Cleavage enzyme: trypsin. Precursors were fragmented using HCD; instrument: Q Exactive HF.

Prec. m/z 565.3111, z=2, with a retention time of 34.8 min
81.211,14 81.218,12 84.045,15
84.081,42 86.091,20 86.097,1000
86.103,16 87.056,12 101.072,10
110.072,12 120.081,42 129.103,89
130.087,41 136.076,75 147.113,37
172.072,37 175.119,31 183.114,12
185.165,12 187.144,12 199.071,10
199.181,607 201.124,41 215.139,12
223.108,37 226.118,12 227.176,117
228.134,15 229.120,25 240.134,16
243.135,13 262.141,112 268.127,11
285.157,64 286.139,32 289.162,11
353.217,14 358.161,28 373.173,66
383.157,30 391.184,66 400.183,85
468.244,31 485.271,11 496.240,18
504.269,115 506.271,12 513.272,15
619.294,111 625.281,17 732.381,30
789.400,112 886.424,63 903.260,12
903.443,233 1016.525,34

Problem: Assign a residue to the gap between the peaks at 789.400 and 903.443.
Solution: Taking the difference yields 114.043, in agreement with asparagine (N), residue mass 114.043.

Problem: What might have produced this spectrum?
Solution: IINGLDLEDK, near certain

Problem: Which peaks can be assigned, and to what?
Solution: imm(E-H2O) = 84.045; imm(K-NH3) = 84.081; imm(L/I) = 86.097; imm(N) = 87.056; y1-H2O = 129.103; y1-NH3 = 130.087; y1 = 147.113; int. NG = 172.072; a2 = 199.181; int. LD-CO = 201.124; int. LE-CO = 215.139; b2 = 227.176; int. IN = 228.134; int. LD = 229.120; int. LE = 243.135; y2 = 262.141; int. ING = 285.157; int. GLD = 286.139; int. DLE = 358.161; y3-H2O = 373.173; y3 = 391.184; int. NGLD = 400.183; y4 = 504.269; y5 = 619.294; y6 = 732.381; y7 = 789.400; y8-NH3 = 886.424; y8 = 903.443; y9 = 1016.525

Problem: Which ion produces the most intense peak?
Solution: mz=86.097; ion=imm(L/I); description=the immonium ion of leucine or isoleucine

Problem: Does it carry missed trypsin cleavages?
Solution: There are none.